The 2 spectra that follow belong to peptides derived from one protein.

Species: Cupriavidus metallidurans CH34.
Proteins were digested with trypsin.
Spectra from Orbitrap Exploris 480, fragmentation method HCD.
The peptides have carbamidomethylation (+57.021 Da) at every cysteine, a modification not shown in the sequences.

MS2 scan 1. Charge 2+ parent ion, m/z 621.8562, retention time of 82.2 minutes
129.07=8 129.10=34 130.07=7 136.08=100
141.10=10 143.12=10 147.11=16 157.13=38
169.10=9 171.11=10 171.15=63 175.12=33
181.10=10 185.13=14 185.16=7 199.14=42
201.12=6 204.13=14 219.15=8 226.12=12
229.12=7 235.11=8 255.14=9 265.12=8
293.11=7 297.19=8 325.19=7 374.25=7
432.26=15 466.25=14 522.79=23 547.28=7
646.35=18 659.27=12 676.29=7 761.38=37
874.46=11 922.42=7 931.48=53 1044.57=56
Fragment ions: y1 at 175.12 | y3 at 432.26 | y4 at 547.28 | y5 at 646.35 | y6 at 761.38 | y7 at 874.46 | y8 at 931.48 | y8^2 at 466.25 | y9 at 1044.57 | y9^2 at 522.79 | b2 at 199.14 | a2 at 171.15 | internal LG-28 at 143.12 | internal LG at 171.11 | internal ID-28 at 201.12 | internal ID at 229.12
Proposed peptide: VVLGIDVDKER
How sure: near certain

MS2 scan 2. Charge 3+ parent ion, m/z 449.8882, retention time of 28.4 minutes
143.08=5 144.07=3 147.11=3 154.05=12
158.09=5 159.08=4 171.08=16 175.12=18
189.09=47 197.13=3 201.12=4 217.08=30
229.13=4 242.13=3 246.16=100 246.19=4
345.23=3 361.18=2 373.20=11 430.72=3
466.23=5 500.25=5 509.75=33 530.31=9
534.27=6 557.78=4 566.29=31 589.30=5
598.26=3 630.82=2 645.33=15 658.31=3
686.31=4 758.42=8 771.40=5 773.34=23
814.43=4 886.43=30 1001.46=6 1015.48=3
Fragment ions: y1 at 175.12 | y2 at 246.16 | y3 at 361.18 | y5 at 589.30 | y6^2 at 373.20 | y7^2 at 430.72 | y8^2 at 466.23 | y9^2 at 509.75 | y10^2 at 566.29 | y11^2 at 630.82 | b2 at 217.08 | y1-17 at 158.09 | y2-17 at 229.13 | y9-17 at 1001.46 | y10-17^2 at 557.78 | a2 at 189.09 | internal SA at 159.08 | internal IS at 201.12 | internal DRVE at 500.25
Proposed peptide: SEISADRVEDAR
How sure: near certain

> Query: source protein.
30S ribosomal protein S1 (rpsA, Q1LQG8).

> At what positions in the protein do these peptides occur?
VVLGIDVDKER (423-433), SEISADRVEDAR (486-497).

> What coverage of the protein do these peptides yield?
23 of 564 residues (4%).